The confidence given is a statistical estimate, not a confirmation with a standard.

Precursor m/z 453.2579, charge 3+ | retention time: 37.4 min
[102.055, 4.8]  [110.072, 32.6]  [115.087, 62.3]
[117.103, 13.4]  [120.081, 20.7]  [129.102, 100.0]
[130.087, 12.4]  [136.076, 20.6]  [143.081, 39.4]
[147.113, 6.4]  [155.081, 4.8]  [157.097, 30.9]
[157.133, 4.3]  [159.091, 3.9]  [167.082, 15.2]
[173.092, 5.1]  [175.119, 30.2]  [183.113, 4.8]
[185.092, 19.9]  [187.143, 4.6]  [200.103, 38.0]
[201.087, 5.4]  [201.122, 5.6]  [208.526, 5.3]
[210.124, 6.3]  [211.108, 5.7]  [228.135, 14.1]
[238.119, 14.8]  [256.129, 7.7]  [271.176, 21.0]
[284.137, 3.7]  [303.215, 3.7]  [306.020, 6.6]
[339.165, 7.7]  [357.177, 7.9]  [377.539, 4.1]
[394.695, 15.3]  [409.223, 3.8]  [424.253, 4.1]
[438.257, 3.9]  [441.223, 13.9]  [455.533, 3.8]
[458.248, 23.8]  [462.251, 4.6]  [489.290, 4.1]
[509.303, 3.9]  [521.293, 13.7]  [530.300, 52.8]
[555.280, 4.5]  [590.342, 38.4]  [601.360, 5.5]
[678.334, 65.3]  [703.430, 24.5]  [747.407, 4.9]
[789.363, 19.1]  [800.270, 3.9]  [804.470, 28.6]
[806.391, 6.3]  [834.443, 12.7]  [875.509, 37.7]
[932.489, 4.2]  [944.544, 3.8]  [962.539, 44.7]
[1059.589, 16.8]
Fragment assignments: y1 +K 147.11; y2 +R 303.22; y3 +W 489.29; y4 +T 590.34; y5 +I 703.43; y6 +T 804.47; y7 +A 875.51; y7++ 438.26; y8 +S 962.54; y9 +P 1059.59; y9++ 530.30; b2 +AA 143.08; b3 +G 200.10; y1-H2O 129.10; y1-NH3 130.09; y9-H2O++ 521.29; a2 115.09; int AT-H2O 155.08; int GV 157.10; int PS-H2O 167.08; int AT 173.09; int PS 185.09; int AGV 228.14; int PSA-H2O 238.12; int PSA 256.13; int PSAT 357.18; imm W 159.09
Possible sequences: {"AAGVPSATITWRK": "99%"}
Formula: C61H100N18O17; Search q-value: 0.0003; Protein: Basement membrane-specific heparan sulfate proteoglycan core protein (HSPG2, P98160); Location: 1979-1991; Species: Homo sapiens; Measured neutral mass: 1356.752 Da; Residues the ladder does not order: none

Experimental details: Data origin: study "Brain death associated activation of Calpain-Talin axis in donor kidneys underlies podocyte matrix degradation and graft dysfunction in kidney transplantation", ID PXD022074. The origin of the sample is Homo sapiens. Recorded for this sample: run type: fraction series; material: kidney cortex biopsy, pooled; fraction: gel slice 06. Protease for the digest: trypsin. Spectra from Q Exactive HF.